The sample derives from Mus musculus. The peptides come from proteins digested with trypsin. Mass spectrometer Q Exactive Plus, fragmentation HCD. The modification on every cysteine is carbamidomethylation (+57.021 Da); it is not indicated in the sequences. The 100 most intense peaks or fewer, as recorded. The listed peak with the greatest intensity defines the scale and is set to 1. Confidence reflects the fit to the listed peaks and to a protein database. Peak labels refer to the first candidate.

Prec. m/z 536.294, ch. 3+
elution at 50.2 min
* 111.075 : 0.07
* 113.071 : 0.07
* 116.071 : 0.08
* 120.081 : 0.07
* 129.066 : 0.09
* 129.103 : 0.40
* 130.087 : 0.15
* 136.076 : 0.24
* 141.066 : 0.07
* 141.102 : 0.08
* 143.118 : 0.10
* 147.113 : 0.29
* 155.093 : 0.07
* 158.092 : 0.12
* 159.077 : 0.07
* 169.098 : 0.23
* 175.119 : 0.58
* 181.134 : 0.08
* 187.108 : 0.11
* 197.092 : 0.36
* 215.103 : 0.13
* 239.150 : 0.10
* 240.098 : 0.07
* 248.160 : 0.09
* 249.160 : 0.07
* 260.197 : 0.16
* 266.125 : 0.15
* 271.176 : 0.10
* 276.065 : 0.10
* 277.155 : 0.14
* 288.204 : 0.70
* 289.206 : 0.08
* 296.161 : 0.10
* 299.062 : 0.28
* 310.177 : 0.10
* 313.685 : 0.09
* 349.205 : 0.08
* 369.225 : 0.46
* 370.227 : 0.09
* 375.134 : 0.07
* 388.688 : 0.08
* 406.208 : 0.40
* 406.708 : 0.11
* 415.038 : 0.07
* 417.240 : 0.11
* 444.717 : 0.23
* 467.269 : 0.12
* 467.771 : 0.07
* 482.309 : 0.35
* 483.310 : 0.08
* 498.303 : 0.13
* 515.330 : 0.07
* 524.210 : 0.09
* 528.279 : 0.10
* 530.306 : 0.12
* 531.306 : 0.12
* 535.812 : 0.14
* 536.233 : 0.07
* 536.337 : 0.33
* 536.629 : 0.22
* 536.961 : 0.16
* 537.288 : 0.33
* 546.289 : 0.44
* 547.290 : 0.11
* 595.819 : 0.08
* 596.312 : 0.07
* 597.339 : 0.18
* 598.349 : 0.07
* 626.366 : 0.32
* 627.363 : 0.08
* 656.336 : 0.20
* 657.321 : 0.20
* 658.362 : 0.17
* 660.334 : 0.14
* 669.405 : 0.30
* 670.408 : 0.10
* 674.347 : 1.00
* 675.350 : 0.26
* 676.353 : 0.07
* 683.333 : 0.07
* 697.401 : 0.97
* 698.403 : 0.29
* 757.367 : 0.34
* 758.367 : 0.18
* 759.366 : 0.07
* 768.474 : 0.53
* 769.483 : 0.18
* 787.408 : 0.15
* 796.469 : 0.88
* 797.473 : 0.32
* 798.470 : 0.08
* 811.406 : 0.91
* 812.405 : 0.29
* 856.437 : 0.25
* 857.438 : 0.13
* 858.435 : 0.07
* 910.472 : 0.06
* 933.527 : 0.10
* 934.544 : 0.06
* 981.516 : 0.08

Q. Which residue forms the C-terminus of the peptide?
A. Arginine, i.e. R.

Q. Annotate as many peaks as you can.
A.
mz,ion
175.12,y1 +R
288.20,y2 +L
546.29,y4 +EE
674.35,y5 +Q
811.41,y6 +H
406.21,y6^2
910.47,y7 +V
981.52,y8 +A
498.30,b4
626.37,b5 +Q
313.69,b5^2
697.40,b6 +A
349.21,b6^2
796.47,b7 +V
933.53,b8 +H
467.27,b8^2
595.82,b10^2 +QE
660.33,b11^2 +E
158.09,y1-NH3
271.18,y2-NH3
528.28,y4-H2O
656.34,y5-H2O
657.32,y5-NH3
239.15,b2-NH3
120.08,b2-NH3^2
669.41,a6
768.47,a7
266.13,internal HQ
524.21,internal HQEE
289.21,y2 M+1
406.71,y6^2 M+1
467.77,b8^2 M+1
547.29,y4 M+1
670.41,a6 M+1
675.35,y5 M+1
676.35,y5 M+2
698.40,b6 M+1
769.48,a7 M+1
797.47,b7 M+1
798.47,b7 M+2
812.41,y6 M+1

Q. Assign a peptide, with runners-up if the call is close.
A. VRELQAVHQEELR 99%

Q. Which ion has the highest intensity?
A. What appears at m/z 674.347 is y5, namely the last 5 residues (QEELR), charge 1+.